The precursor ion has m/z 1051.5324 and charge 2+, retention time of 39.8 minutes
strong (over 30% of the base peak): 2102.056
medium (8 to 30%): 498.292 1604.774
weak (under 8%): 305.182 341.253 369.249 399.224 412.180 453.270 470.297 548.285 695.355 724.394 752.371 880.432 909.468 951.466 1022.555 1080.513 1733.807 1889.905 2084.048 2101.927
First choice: LVGVEPEGGAIEAQGFGWASK [confident]
Modified residues: none
Chemical formula: C95H144N24O30
Mass error: +1.1 ppm
Cleavages seen: 12 of 20
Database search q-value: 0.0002
From protein: Catalase-peroxidase (katG, O31066)
Precursor neutral mass: 2101.050 Da
Termini: one end was not made by the enzyme
Order not shown by the fragments: L1-V2, G3-V4, P6-E7, G8-A10, G17-W18, A19-K21
Interpreted peaks: 305.182 [y3+], 341.253 [a4+], 369.249 [b4+], 412.180 [internal PEGGA], 470.297 [a5+], 498.292 [b5+], 548.285 [y5+], 695.355 [y6+], 724.394 [b7+], 752.371 [y7+], 880.432 [y8+], 909.468 [b10+], 951.466 [y9+], 1022.555 [b11+], 1080.513 [y10+], 1604.774 [y16+], 1733.807 [y17+], 1889.905 [y19+], 2102.056 [p+]

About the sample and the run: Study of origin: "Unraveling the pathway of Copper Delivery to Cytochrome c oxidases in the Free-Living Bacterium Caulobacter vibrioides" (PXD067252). The sample was taken from Caulobacter vibrioides NA1000. Recorded for this sample: strain: NA1000; material: whole cells. Proteolysis was carried out with trypsin. Which instrument? timsTOF Pro.